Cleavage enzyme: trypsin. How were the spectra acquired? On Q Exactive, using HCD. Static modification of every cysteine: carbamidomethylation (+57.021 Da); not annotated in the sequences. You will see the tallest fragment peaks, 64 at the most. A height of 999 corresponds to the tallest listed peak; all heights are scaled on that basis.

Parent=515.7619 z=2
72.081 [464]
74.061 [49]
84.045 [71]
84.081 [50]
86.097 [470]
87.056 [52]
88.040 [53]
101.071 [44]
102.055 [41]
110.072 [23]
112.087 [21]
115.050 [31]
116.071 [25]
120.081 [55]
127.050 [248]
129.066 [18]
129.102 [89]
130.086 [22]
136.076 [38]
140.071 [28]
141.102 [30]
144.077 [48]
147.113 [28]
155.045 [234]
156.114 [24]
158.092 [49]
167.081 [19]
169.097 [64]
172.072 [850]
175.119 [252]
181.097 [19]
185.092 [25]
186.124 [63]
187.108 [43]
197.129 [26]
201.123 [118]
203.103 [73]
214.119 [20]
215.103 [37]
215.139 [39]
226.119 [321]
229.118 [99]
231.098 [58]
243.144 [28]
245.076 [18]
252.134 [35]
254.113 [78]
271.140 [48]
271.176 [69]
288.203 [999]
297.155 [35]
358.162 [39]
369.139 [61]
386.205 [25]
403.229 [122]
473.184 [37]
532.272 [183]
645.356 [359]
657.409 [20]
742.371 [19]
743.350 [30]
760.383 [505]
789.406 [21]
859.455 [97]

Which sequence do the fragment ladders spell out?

The precursor has m/z 515.7619 and charge 2+, which gives a neutral mass of 1029.509 Da.

In the y series, reading runs from the C-terminus and begins at water plus a proton (19.018):
y1 175.119: +156.101 = R
y2 288.203: +113.084 = L/I
y3 403.229: +115.026 = D
y4 532.272: +129.043 = E
y5 645.356: +113.084 = L/I
y6 760.383: +115.027 = D
y7 859.455: +99.072 = V
From the final y ion to the full peptide (MH+): 171.06 = perhaps G + N (order unknown)

b series, N-terminal end first, starting from the mass of a proton (1.007):
b2 172.072: +171.065 = perhaps G + N (order unknown)
b3 271.140: +99.068 = V

Reading, N- to C-terminus: {171.065}VDLEDLR (unresolved stretches are given as masses). L = Leu or Ile.

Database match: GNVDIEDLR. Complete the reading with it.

GN accounts for the 171.065 gap (calc. 171.064).
The whole peptide comes to 1029.509 Da, against 1029.509 measured.

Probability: 99%
Peak labels:
175.119  y1
288.203  y2
403.229  y3
532.272  y4
645.356  y5
760.383  y6
859.455  y7
172.072  b2
271.140  b3
158.092  y1-NH3
271.176  y2-NH3
386.205  y3-NH3
742.371  y6-H2O
743.350  y6-NH3
155.045  b2-NH3
254.113  b3-NH3
369.139  b4-NH3
144.077  a2
243.144  a3
186.124  internal NV-CO
187.108  internal VD-CO
201.123  internal DI-CO
214.119  internal NV
215.103  internal VD
229.118  internal DI
245.076  internal ED
358.162  internal DIE
473.184  internal DIED
72.081  imm. V
84.045  imm. E-H2O
86.097  imm. L/I
87.056  imm. N
88.040  imm. D
102.055  imm. E
112.087  imm. R-NH3